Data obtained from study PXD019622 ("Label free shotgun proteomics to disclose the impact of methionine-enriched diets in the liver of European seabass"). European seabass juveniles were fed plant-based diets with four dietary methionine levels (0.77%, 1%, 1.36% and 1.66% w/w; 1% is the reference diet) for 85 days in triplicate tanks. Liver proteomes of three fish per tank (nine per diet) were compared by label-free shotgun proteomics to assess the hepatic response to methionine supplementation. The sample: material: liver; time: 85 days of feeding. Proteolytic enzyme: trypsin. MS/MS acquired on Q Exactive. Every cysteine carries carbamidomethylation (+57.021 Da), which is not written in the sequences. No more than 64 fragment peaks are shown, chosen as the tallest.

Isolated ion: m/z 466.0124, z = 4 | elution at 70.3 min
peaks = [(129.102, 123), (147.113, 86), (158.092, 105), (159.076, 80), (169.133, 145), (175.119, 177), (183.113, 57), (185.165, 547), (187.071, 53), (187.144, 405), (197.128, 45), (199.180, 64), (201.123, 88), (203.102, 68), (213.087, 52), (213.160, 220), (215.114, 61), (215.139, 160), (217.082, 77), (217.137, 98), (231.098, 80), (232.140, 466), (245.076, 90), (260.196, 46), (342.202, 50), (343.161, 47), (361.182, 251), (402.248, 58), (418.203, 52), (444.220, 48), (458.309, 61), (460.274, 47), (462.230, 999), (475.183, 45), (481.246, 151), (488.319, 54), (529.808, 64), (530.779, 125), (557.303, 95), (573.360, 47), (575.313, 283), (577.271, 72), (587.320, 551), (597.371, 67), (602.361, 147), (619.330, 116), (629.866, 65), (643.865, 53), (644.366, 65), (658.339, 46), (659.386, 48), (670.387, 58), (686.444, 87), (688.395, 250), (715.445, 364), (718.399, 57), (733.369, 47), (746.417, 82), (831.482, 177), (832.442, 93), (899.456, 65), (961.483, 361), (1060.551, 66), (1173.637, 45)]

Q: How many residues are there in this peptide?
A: A total of 16 residues.

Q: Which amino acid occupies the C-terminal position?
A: R = arginine.

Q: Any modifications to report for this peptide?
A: No reportable modification.

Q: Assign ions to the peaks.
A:
158.092,y1-NH3+
159.076,int. EG-CO
175.119,y1+
185.165,a2+
187.071,int. EG
187.144,int. LT-CO
197.128,int. LT-H2O
203.102,int. TE-CO
213.087,int. TE-H2O
213.160,b2+
215.114,y2-NH3+
215.139,int. LT
231.098,int. TE
232.140,y2+
342.202,b3+
343.161,int. IND
361.182,y3+
444.220,y4-H2O+
462.230,y4+
529.808,b9++
557.303,y5-H2O+
575.313,y5+
577.271,int. PHIND
587.320,b10++
597.371,b5+
643.865,b11++
644.366,b11++ isotope
670.387,y6-H2O+
688.395,y6+
831.482,b7+
899.456,y8-H2O+
1173.637,b10+

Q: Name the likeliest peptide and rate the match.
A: LVEVRPHINDLLTEGR (0.99)

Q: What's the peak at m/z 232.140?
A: The ion at m/z 232.140 is y2+, corresponding to the last 2 residues (GR), charge 1+.

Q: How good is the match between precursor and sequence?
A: Calculated m/z: 466.0127; error: -0.7 ppm.